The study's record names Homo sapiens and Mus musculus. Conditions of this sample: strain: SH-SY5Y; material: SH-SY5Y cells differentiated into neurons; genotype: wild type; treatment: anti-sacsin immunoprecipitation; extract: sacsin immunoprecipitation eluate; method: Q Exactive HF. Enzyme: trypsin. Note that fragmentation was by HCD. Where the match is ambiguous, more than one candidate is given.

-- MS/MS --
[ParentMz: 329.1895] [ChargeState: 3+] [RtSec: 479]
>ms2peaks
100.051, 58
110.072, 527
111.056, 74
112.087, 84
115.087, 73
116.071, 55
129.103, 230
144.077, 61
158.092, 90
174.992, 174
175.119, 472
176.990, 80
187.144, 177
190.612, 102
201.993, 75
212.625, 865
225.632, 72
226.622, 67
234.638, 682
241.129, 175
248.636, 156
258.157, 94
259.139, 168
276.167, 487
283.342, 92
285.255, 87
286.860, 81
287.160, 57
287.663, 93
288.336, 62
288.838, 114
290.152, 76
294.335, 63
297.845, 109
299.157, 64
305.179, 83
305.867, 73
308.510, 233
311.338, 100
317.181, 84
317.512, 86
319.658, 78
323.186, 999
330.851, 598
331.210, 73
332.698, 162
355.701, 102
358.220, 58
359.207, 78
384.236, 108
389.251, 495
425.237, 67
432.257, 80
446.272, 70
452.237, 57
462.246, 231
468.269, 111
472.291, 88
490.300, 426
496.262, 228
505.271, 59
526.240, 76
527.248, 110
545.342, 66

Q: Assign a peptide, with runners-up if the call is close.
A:
- TRTHTLTR [99%]

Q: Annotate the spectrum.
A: 323.19 [p-H2O+++] | 110.07 [imm(H)] | 389.25 [y3] | 276.17 [y2] | 175.12 [y1] | 490.30 [y4] | 496.26 [b4] | 241.13 [b2-NH3] | 259.14 [y2-NH3] | 248.64 [b4++] | 468.27 [a4] | 355.70 [b6++] | 258.16 [b2] | 158.09 [y1-NH3] | 472.29 [y4-H2O] | 112.09 [imm(R-NH3)] | 305.18 [y5-H2O++] | 359.21 [b3] | 290.15 [b5-H2O++] | 331.21 [a3] | 299.16 [b5++]

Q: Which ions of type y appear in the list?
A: y1, y2, y3 and y4.

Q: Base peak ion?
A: m/z 323.186: p-H2O+++, the whole peptide after loss of water.

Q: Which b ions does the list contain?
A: b2, b3, b4, b5 and b6.

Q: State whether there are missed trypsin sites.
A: 1, namely after R2.